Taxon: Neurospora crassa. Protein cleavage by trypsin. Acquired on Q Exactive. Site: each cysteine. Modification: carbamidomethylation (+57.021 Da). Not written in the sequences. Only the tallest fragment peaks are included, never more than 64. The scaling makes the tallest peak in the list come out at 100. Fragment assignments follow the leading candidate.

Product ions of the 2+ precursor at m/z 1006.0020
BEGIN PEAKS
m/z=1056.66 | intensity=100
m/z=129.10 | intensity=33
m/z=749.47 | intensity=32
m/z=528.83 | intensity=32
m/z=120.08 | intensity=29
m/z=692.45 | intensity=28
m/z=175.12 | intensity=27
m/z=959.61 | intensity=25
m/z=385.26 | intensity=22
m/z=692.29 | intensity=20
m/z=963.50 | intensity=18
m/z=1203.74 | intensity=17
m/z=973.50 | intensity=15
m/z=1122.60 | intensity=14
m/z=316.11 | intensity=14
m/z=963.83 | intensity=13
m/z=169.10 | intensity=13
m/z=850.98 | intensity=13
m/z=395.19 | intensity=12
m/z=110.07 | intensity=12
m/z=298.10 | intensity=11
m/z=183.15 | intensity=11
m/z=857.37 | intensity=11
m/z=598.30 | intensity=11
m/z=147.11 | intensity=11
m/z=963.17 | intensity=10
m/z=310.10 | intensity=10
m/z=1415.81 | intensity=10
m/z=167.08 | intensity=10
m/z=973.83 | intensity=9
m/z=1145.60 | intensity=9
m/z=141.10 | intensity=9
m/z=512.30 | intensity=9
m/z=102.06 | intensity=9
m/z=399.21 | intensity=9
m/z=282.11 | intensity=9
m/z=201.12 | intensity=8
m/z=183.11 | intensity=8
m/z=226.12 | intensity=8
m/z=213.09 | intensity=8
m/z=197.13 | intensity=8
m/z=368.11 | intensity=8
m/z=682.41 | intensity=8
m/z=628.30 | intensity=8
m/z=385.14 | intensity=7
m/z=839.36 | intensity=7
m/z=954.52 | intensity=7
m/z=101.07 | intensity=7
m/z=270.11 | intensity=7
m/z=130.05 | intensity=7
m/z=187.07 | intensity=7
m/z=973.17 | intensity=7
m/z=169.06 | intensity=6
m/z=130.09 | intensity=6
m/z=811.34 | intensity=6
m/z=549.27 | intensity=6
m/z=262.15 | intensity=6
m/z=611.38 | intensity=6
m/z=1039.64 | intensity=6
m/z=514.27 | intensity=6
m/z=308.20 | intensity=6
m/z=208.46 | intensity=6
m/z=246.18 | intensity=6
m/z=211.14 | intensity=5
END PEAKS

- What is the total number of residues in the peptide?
  Residues: 18.

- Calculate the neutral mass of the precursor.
  The expression (m/z − 1.00728) × 2 evaluates to 2009.989 Da.

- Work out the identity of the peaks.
  175.12 is y1+ | 385.26 is y3+ | 692.45 is y6+ | 749.47 is y7+ | 959.61 is y9+ | 1056.66 is y10+ | 528.83 is y10++ | 1203.74 is y11+ | 1415.81 is y13+ | 187.07 is b2+ | 316.11 is b3+ | 1039.64 is y10-NH3+ | 169.06 is b2-H2O+ | 298.10 is b3-H2O+ | 857.37 is b8-H3PO4+ | 102.06 is a1+ | 183.15 is internal-PL-CO | 211.14 is internal-PL | 213.09 is internal-PD | 308.20 is internal-PPL | 120.08 is immonium F

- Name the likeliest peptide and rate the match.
  EGEIS[Phospho]PDFPPLGPPLPLR
ID confidence: near certain
Other candidates: n/a

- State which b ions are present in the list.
  b2 and b3.

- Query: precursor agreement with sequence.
  From the calculated m/z, 1006.0004, an error of +1.5 ppm follows.

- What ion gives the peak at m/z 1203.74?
  The identity of the m/z 1203.74 peak is y11+: the last 11 residues (FPPLGPPLPLR), charge 1+.

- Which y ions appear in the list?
  y1, y3, y6, y7, y9, y10, y11 and y13.